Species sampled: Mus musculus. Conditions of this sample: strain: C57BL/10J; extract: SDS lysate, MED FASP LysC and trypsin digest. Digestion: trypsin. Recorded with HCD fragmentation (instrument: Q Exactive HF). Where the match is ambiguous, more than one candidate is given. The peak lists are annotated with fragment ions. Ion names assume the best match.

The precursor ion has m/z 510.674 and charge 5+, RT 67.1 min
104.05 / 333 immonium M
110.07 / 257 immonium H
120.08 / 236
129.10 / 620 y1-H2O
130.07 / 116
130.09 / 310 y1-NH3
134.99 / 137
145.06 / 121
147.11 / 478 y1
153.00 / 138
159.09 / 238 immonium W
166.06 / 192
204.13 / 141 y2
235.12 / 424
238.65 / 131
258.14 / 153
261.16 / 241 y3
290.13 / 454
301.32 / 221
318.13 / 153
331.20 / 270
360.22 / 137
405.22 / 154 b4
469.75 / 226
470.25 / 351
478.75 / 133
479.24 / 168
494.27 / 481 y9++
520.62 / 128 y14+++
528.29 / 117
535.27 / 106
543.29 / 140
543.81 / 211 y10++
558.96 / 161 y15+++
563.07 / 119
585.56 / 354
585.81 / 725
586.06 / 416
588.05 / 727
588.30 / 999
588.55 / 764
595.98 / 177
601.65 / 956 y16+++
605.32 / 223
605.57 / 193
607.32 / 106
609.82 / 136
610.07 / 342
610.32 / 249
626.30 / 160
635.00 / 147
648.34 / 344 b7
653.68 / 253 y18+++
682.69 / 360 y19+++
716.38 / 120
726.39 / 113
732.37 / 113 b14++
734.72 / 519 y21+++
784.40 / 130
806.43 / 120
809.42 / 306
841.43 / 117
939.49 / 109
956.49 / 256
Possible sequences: {"IPHGVSGVQDRMSVVWERGVVGGK": "99%"}
Mods: none
Calculated mass: 2548.3333 Da
Bond coverage: 13 of 23
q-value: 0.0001
Taxon: Mus musculus
Residues whose order the peaks leave open: I1-H3, R11-V14, W16-V21